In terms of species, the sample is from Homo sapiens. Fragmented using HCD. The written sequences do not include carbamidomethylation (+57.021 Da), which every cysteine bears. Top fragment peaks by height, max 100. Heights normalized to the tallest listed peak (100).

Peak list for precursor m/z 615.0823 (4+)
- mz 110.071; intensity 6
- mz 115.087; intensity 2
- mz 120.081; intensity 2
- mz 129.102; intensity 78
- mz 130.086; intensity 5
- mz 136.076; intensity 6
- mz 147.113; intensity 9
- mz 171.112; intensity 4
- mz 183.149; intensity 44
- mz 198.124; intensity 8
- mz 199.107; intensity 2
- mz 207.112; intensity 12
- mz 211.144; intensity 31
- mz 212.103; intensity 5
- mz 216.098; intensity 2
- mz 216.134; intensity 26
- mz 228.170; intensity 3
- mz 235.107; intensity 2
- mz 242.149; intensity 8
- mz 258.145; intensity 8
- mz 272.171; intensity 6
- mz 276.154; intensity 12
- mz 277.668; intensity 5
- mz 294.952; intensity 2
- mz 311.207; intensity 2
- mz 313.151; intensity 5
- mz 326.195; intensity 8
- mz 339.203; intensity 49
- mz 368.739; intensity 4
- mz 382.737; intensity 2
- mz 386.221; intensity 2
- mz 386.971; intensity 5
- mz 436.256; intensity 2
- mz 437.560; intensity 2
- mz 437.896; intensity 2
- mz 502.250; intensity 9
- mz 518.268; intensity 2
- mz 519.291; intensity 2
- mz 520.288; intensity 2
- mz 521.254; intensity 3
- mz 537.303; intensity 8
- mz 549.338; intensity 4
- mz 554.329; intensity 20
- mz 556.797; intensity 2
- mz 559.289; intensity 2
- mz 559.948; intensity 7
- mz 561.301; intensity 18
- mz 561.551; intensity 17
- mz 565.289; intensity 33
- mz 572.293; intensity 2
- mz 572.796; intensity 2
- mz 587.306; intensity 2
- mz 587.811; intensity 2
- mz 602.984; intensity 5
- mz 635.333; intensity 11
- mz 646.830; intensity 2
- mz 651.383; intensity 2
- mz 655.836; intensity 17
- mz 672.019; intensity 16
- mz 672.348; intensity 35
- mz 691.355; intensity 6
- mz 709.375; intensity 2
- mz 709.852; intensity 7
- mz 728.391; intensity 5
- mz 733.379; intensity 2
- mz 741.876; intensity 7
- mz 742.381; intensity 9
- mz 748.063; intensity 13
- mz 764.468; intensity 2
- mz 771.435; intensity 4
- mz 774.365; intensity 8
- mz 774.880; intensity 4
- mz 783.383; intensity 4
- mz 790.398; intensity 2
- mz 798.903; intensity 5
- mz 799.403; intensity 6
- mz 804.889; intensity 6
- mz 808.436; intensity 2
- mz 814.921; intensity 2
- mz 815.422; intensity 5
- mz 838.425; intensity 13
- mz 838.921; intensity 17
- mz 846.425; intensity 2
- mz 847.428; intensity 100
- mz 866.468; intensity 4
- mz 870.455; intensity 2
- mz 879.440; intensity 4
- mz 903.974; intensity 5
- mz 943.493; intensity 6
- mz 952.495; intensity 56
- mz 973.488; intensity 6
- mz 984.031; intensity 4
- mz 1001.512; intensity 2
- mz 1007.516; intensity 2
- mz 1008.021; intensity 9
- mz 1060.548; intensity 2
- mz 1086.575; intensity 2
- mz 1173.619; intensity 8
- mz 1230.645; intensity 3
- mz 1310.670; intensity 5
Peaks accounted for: {"147.113": "y1 +K", "276.154": "y2 +E", "502.250": "y4 +PE", "771.435": "y6 +RL", "386.221": "y6(2+)", "973.488": "y8 +SD", "1086.575": "y9 +I", "1173.619": "y10 +S", "587.306": "y10(2+)", "1310.670": "y11 +H", "655.836": "y11(2+)", "437.560": "y11(3+)", "691.355": "y12(2+) +A", "741.876": "y13(2+) +T", "798.903": "y14(2+) +N", "847.428": "y15(2+) +P", "565.289": "y15(3+)", "903.974": "y16(2+) +L", "602.984": "y16(3+)", "952.495": "y17(2+) +P", "635.333": "y17(3+)", "748.063": "y20(3+) +PLQ", "561.301": "y20(4+)", "216.134": "b2 +SK", "554.329": "b5 +PLQ", "277.668": "b5(2+)", "651.383": "b6 +P", "326.195": "b6(2+)", "764.468": "b7 +L", "382.737": "b7(2+)", "129.102": "y1-18", "130.086": "y1-17", "258.145": "y2-18", "646.830": "y11-18(2+)", "838.425": "y15-18(2+)", "838.921": "y15-17(2+)", "943.493": "y17-18(2+)", "1007.516": "y18-18(2+)", "1008.021": "y18-17(2+)", "198.124": "b2-18", "199.107": "b2-17", "537.303": "b5-17", "183.149": "internal PL-28", "211.144": "internal PL", "212.103": "internal PN", "216.098": "internal NT", "242.149": "internal LQ", "313.151": "internal PNT", "339.203": "internal PLQ", "436.256": "internal PLQP", "549.338": "internal PLQPL", "110.071": "imm(H)", "437.896": "y11(3+) iso1", "561.551": "y20(4+) iso1", "587.811": "y10(2+) iso1", "742.381": "y13(2+) iso1", "799.403": "y14(2+) iso1"}
Putative peptide: SKPLQPLPNTAHSISDRLPEEK (99%)
Chemical formula: C107H177N31O35
Calculated monoisotopic mass: 2456.3023 Da
Error: -0.9 ppm
Intensity explained: 79%
Bond coverage: 15 of 21
Species: Homo sapiens
Order not fixed by the main ion series: S1-K2, P3-Q5, S15-D16, R17-L18, P19-E20